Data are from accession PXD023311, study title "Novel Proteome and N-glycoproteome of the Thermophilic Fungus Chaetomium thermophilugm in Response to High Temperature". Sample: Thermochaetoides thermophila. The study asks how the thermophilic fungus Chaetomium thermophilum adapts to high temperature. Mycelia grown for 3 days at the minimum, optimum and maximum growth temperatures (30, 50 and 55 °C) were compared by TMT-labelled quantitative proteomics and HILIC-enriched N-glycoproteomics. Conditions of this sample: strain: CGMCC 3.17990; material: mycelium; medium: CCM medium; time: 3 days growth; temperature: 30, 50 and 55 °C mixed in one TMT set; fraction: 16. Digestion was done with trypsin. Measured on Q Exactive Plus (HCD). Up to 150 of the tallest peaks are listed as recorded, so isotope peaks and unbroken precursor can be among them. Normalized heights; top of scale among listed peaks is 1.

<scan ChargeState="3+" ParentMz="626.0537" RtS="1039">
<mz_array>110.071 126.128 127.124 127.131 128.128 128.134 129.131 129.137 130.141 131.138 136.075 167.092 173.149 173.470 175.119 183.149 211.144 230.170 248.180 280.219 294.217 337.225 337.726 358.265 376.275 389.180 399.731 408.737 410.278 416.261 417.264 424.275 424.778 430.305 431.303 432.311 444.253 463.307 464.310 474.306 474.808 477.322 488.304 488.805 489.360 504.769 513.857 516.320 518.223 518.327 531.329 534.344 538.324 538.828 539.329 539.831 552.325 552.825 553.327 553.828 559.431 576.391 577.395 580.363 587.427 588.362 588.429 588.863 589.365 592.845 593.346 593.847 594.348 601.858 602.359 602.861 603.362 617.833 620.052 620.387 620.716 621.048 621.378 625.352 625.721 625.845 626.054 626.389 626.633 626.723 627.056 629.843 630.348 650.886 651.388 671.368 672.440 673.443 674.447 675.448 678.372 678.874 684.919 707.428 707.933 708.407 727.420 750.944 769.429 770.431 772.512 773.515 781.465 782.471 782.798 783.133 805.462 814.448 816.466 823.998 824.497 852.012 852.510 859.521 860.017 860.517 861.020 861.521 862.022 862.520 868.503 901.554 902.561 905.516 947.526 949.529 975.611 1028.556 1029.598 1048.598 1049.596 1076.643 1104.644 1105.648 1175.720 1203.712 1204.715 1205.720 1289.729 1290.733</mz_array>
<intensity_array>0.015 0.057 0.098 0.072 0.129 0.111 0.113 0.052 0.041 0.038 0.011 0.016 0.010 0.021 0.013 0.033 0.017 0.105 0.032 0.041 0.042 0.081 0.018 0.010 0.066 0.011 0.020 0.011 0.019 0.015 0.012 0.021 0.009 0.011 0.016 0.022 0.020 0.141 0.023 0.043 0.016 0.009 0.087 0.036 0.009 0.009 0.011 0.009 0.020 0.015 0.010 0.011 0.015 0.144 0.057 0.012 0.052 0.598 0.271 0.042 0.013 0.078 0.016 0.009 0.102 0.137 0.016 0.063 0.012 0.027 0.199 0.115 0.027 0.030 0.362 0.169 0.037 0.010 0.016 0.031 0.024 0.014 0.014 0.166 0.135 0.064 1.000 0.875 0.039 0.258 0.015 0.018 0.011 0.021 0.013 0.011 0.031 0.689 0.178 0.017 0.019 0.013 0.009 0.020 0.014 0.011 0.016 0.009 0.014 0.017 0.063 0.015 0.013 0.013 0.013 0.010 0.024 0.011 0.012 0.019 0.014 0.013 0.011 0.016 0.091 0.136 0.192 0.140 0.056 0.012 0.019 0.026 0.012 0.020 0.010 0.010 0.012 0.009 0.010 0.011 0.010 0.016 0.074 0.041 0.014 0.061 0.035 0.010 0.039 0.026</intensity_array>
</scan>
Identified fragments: parent 3+ at 626.054, parent 3+ isotope at 626.389, y4 at 673.443, b5 2+ at 552.825, b6 2+ at 602.359, b5 2+ isotope at 553.327, parent 3+ 2nd isotope at 626.723, y4 isotope at 674.447, b6 2+ isotope at 602.861, y2 at 463.307, reporter at 128.128, reporter at 129.131, reporter at 128.134, tag ion at 230.170, b1 at 587.427, reporter at 127.124, b4 2+ at 488.304, y4 2+ at 337.225, y3 at 576.391, b5 at 1104.644, reporter at 127.131, y1 at 376.275, y5 at 772.512, b6 at 1203.712, reporter at 126.128, reporter at 129.137, b1 2+ at 294.217, b5 2+ 2nd isotope at 553.828, reporter at 130.141, b5 isotope at 1105.648, y9 at 1289.729, reporter at 131.138, b6 2+ 2nd isotope at 603.362, b4 2+ isotope at 488.805, b6 isotope at 1204.715, int(PL-CO) at 183.149, parent-H2O 3+ isotope at 620.387, y6 at 901.554, y9 isotope at 1290.733, parent-H2O 3+ 2nd isotope at 620.716, y2 isotope at 464.310, b3 2+ at 424.275, b7 2+ at 650.886, b8 2+ at 707.428, int(PYQE) at 518.223, y4 2+ isotope at 337.726, int(PL) at 211.144, y4 2nd isotope at 675.448, y3 isotope at 577.395, parent-H2O 3+ at 620.052, b1 isotope at 588.429, a5 at 1076.643, parent 3+ 3rd isotope at 627.056, y5 isotope at 773.515, b8 2+ isotope at 707.933, a6 at 1175.720, parent-H2O 3+ 3rd isotope at 621.048, a1 at 559.431, b7 2+ isotope at 651.388, y6 isotope at 902.561, int(PYQ) at 389.180, Imm-Y at 136.075, y1-H2O at 358.265, b6 2nd isotope at 1205.720, b3 2+ isotope at 424.778, b9 2+ at 750.944
Candidate sequences: {"(tmt)-K(tmt)PYQEVPLSK(tmt)": "almost certain"}
Modified residues: a TMT 6/10/11-plex tag on the N-terminus, a TMT 6/10/11-plex tag on K1 and a TMT 6/10/11-plex tag on K10
Formula: C79[13C]12H149N16[15N]3O22
Precursor mass error: -2.4 ppm
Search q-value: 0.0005
Species: Chaetomium thermophilum
Observed mass: 1875.139 Da
Residues whose order the peaks leave open: P2-Y3